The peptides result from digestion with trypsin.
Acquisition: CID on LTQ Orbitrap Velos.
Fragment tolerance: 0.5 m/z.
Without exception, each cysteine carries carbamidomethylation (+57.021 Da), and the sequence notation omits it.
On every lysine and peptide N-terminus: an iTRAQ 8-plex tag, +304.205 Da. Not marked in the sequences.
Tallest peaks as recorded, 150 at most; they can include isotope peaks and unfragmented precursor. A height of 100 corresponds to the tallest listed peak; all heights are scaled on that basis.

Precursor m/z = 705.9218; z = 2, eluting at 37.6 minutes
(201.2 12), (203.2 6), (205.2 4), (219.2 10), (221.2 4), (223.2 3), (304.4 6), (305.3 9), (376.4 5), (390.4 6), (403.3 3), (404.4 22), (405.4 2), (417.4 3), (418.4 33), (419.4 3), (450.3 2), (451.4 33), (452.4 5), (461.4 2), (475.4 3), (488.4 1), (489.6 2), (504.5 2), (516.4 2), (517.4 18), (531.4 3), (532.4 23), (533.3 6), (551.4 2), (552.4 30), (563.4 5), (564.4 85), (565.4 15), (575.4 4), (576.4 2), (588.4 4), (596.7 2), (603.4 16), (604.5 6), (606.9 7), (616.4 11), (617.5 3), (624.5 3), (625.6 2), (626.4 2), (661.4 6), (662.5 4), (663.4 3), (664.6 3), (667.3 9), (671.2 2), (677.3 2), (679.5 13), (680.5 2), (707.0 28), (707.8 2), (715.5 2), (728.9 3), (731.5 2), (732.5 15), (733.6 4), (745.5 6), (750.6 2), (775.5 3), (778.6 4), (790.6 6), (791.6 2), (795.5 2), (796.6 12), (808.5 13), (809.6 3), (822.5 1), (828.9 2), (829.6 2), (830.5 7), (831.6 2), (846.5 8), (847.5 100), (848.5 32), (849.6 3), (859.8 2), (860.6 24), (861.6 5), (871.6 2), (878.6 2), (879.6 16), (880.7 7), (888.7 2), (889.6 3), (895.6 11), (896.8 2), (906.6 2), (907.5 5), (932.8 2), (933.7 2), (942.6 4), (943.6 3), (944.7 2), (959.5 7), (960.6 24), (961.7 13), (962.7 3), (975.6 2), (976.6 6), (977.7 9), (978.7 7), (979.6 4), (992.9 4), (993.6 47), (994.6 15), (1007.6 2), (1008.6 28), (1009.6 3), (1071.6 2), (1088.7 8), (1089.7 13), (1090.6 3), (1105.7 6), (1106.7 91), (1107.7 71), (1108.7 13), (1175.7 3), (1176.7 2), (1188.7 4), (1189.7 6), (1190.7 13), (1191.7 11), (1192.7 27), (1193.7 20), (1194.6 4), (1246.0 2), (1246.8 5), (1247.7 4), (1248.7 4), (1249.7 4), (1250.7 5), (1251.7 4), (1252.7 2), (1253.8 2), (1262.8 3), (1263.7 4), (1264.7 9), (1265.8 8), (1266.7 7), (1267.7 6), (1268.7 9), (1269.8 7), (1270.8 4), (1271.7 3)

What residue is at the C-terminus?
K, lysine.

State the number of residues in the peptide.
A total of 7 residues.

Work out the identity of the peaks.
ion	m/z
a1	390.4
b1	418.4
b1 iso1	419.4
y1	451.4
y1 iso1	452.4
b2	532.4
b2 iso1	533.3
y2	564.4
y2 iso1	565.4
a3	575.4
b3	603.4
b3 iso1	604.5
y3	679.5
y3 iso1	680.5
b4-NH3	715.5
b4	732.5
b4 iso1	733.6
y4-H2O	790.6
y4	808.5
y4 iso1	809.6
b5-NH3	830.5
b5-NH3 iso1	831.6
b5	847.5
b5 iso1	848.5
y5	879.6
y5 iso1	880.7
b6-H2O	942.6
b6	960.6
b6 iso1	961.7
y6-H2O	975.6
y6-NH3	976.6
y6	993.6
y6 iso1	994.6

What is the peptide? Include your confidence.
LNAEDIK (confidence 99%)